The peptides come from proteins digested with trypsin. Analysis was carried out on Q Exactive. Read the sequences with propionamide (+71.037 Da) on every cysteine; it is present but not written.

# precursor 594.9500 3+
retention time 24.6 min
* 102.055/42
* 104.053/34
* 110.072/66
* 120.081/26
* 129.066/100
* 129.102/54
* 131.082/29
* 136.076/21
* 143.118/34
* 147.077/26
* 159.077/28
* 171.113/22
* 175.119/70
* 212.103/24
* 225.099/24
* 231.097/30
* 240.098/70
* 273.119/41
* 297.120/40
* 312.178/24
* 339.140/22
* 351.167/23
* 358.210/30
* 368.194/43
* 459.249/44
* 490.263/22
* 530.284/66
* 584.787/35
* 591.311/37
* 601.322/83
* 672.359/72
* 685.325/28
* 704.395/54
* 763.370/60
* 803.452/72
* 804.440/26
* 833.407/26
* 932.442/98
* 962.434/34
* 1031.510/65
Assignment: EQGVNSHVEMAAAFHR
Reliability: 99%
Other possibilities: none
Mass error: +0.8 ppm; Cleavages seen: 11 of 15
Interpreted peaks: a1 102.055, imm(M) 104.053, imm(H) 110.072, imm(F) 120.081, y1 175.119, int SH 225.099, b2-H2O 240.098, b3-H2O 297.120, y2 312.178, int NSH 339.140, y3 459.249, y4 530.284, y10++ 584.787, y5 601.322, y6 672.359, y12++ 685.325, y14++ 763.370, y8 932.442, b9-H2O 962.434, y9 1031.510
Likely also present: SAGGIVLTGSAAGK (2+, m/z 594.83): b2 159.077, b4 273.119, y6 490.263, y7 591.311, y8 704.395